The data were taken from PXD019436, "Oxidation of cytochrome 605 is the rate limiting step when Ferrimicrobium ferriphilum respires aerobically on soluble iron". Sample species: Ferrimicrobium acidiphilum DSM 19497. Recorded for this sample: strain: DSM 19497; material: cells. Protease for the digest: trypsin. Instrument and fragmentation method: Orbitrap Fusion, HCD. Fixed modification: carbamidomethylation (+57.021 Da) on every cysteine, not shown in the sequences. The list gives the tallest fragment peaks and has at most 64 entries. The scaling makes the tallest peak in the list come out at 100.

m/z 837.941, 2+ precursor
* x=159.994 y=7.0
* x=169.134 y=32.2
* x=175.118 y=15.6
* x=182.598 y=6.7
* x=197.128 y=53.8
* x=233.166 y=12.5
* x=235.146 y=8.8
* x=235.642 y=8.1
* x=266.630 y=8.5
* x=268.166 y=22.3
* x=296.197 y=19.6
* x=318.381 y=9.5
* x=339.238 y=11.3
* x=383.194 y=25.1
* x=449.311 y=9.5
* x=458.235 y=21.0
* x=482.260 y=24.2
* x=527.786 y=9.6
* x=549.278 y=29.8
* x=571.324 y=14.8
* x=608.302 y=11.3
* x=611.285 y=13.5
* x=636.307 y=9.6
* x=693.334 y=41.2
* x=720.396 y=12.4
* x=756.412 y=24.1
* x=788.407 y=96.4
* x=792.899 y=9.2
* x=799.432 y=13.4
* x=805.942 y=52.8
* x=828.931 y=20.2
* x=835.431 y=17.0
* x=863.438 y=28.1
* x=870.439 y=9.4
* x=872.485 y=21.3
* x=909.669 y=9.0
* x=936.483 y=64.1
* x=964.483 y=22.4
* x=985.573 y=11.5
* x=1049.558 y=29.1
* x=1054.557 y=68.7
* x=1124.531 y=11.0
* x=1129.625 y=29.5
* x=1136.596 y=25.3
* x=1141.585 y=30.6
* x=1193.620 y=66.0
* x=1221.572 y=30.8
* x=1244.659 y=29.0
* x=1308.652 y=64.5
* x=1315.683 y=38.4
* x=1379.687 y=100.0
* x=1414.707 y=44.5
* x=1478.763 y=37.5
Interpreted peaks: 169.13 a2; 175.12 y1; 197.13 b2; 268.17 internal PVA; 296.20 b3; 383.19 internal PVAD; 482.26 b5; 608.30 b7-H2O; 720.40 y6; 756.41 y15-CH4SO++; 788.41 y15++; 805.94 p-CH4SO++; 828.93 p-H2O++; 835.43 y7; 872.49 y8-CH4SO; 936.48 y8; 985.57 y9-CH4SO; 1049.56 y9; 1054.56 b11; 1129.63 y11-CH4SO; 1136.60 y10; 1193.62 y11; 1308.65 y12; 1315.68 y13-CH4SO; 1379.69 y13; 1478.76 y14
Peptide call: VPVADGSLTDVTM[+15.9949]VVR
Match confidence: very strong, 99%
Lower-ranked matches: n/a
Intensity explained: 68%
Cleavages seen: 12 of 15
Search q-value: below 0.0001
Protein: Glyceraldehyde-3-phosphate dehydrogenase 2 (gap2, A0A0D8FX59)
Protein's organism: Ferrimicrobium acidiphilum
Likely co-fragmented peptide: FLSGESPSALDLPADR, 2+, precursor 837.92. Ions: 458.24 y4; 571.32 y5; 799.43 y7; 1141.59 y11